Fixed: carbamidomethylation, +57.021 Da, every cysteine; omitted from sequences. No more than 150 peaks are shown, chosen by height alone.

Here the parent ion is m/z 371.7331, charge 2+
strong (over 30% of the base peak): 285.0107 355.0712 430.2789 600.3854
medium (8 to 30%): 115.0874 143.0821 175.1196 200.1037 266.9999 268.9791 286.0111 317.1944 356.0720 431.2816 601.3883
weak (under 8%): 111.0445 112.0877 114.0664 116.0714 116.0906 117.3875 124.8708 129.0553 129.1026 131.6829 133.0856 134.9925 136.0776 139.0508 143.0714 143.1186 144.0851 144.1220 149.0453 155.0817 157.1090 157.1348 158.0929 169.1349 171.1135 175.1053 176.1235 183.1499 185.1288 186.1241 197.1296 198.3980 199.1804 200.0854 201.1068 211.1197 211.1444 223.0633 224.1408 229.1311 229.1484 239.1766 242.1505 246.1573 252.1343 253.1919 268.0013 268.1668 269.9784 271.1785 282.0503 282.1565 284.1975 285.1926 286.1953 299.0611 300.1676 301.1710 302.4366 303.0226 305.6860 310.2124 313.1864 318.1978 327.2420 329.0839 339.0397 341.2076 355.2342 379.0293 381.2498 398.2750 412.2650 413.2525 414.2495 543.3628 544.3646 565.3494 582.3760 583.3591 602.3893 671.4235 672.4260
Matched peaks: y1 +R (175.12); y2 +A (246.16); y3 +A (317.19); y4 +I (430.28); y5 +L (543.36); y6 +G (600.39); b1 +(carb)-V (143.08); b2 +G (200.10); b3 +L (313.19); y1-H2O (157.11); y1-NH3 (158.09); y2-NH3 (229.13); y3-NH3 (300.17); y4-H2O (412.27); y4-NH3 (413.25); y6-NH3 (583.36); a1 (115.09); a3 (285.19); GL-CO internal (143.12); IA-CO internal (157.13); GL internal (171.11); IA internal (185.13); GLI internal (284.20); GLIA internal (355.23); imm R-NH3 (112.09); a1 isotope (116.09); b1 isotope (144.09); GL-CO internal isotope (144.12); y1 isotope (176.12); b2 isotope (201.11); a3 isotope (286.20); y3-NH3 isotope (301.17); y3 isotope (318.20); y4 isotope (431.28); y5 isotope (544.36); y6 isotope (601.39); y6 2nd isotope (602.39)
Best candidate: (carb)-VGLIAAR
Est. probability: 99%
Competing matches: none
Modifications: carbamylation on the N-terminus
Formula: C32H59N11O9
Monoisotopic mass: 741.4497 Da
Protein match: Large ribosomal subunit protein uL2 (RPL8, P62917)
Residues: 235-241
Protein's organism: Homo sapiens

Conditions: Species: Homo sapiens. Digest: trypsin. Dissociation method: HCD.